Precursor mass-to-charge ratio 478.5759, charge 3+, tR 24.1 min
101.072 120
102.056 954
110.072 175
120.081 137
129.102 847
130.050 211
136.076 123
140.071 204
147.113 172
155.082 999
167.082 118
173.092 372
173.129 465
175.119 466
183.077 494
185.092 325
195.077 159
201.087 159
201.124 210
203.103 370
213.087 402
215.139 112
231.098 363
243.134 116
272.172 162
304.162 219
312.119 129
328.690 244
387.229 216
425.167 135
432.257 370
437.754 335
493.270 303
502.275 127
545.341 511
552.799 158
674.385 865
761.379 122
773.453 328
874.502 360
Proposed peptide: EAETETVELKER (0.99)
Mods: none
Elemental formula: C59H100N16O25
Precursor mass error: +0.9 ppm
Share of listed intensity explained: 68%
Bonds covered: 10 of 11
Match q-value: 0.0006
Residues the ladder does not order: E1-A2
Matched peaks:
101.072 120 unassigned
102.056 954 a1
110.072 175 unassigned
120.081 137 unassigned
129.102 847 unassigned
130.050 211 unassigned
136.076 123 unassigned
140.071 204 unassigned
147.113 172 unassigned
155.082 999 unassigned
167.082 118 unassigned
173.092 372 a2
173.129 465 int TV-CO
175.119 466 y1
183.077 494 b2-H2O
185.092 325 unassigned
195.077 159 unassigned
201.087 159 b2
201.124 210 int TV
203.103 370 int ET-CO
213.087 402 int ET-H2O
215.139 112 int EL-CO
231.098 363 int ET
243.134 116 int EL
272.172 162 unassigned
304.162 219 y2
312.119 129 b3-H2O
328.690 244 y5-H2O²⁺
387.229 216 y6²⁺
425.167 135 unassigned
432.257 370 y3
437.754 335 y7²⁺
493.270 303 y8-H2O²⁺
502.275 127 y8²⁺
545.341 511 y4
552.799 158 y9²⁺
674.385 865 y5
761.379 122 unassigned
773.453 328 y6
874.502 360 y7

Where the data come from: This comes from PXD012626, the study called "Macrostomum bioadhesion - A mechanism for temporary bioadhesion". The sample was taken from Macrostomum lignano. Recorded for this sample: strain: DV1. Enzyme used for proteolysis: trypsin. Spectra were acquired by HCD fragmentation; the instrument was Q Exactive.